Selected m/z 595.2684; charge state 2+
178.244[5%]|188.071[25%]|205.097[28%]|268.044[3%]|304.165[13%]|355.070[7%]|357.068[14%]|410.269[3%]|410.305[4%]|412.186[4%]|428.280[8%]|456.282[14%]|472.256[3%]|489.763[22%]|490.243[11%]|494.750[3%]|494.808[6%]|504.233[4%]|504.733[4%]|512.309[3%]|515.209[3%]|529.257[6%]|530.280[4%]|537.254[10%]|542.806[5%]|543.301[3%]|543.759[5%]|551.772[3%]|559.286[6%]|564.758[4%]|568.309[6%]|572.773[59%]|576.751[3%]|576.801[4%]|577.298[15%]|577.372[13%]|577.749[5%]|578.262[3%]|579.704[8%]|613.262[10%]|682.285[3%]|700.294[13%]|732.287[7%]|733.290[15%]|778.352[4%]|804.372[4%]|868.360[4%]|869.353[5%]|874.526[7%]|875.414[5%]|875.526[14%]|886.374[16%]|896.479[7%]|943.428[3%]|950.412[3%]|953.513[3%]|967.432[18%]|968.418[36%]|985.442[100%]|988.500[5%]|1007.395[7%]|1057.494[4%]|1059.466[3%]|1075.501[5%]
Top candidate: YFTSNSWVW
Estimated confidence: very high, 99%
Alternative assignments: none
Mods: none | Formula: C59H72N12O15 | Error: -1.5 ppm | Matched intensity: 41% | Bond coverage: 5 of 8 | From protein: Fatty acyl-CoA reductase 1 (FAR1, Q8WVX9) | Residues whose order the peaks leave open: Y1-T3, S4-N5
Assignments:
* 205.097 = y(1) +W
* 304.165 = y(2) +V
* 490.243 = y(3) +W
* 778.352 = y(6) +SNS
* 412.186 = b(3) +YFT
* 613.262 = b(5) +SN
* 700.294 = b(6) +S
* 886.374 = b(7) +W
* 985.442 = b(8) +V
* 682.285 = b(6)-H2O
* 868.360 = b(7)-H2O
* 869.353 = b(7)-NH3
* 967.432 = b(8)-H2O
* 968.418 = b(8)-NH3

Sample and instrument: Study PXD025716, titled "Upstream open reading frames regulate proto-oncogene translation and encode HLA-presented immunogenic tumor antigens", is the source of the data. The sample was obtained from Homo sapiens. The sample: material: CD34-enriched hematopoietic progenitor cells from mobilized blood; clinical group: benign (no hematological malignancy); extract: HLA class I peptides (W6/32 immunoaffinity); method: nano-LC-MS/MS, Orbitrap Fusion Lumos, CID, positive. No protease digestion was performed before the peptides were measured. The fragmentation method was CID.